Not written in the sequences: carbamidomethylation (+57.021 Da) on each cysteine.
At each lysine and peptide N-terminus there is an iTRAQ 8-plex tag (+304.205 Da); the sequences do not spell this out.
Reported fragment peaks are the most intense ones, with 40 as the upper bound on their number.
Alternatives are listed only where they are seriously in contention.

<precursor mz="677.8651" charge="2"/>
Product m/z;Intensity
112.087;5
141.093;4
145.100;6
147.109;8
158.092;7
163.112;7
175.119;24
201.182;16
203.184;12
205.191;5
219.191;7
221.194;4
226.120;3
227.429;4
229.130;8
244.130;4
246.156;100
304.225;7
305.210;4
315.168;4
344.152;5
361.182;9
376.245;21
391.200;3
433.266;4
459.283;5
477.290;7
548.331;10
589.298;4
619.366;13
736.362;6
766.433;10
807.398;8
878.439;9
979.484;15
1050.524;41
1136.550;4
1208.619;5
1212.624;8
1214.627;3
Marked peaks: 175.119 y1 +R, 246.156 y2 +A, 361.182 y3 +D, 589.298 y5 +VE, 736.362 y6 +F, 807.398 y7 +A, 878.439 y8 +A, 979.484 y9 +T, 376.245 b1 +A, 477.290 b2 +T, 548.331 b3 +A, 619.366 b4 +A, 766.433 b5 +F, 158.092 y1-NH3, 229.130 y2-NH3, 344.152 y3-NH3, 459.283 b2-H2O, 226.120 int. TAA-H2O, 244.130 int. TAA, 391.200 int. TAAF, 112.087 immonium R-NH3, 305.210 cleaved tag
Candidate sequences: {"ATAAFVEDAR": "very strong"}
Calculated monoisotopic mass: 1353.7195 Da; Bond coverage: 8 of 9; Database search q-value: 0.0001; Observed mass: 1353.716 Da; Order not shown by the fragments: V6-E7

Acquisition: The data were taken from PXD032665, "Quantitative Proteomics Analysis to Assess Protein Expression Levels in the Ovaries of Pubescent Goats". In terms of species, the sample is from Capra hircus. The study compares ovarian protein abundance between prepubertal and pubertal goats of an indigenous breed to find proteins linked to puberty onset. Left ovaries from three prepubertal and three pubertal goats were labelled with iTRAQ, pooled and analysed together by LC-MS/MS. Conditions of this sample: strain: Anhui white goat; material: ovary; itraq mix: prepubertal and pubertal ovaries. Proteolysis was carried out with trypsin. MS used: Q Exactive HF.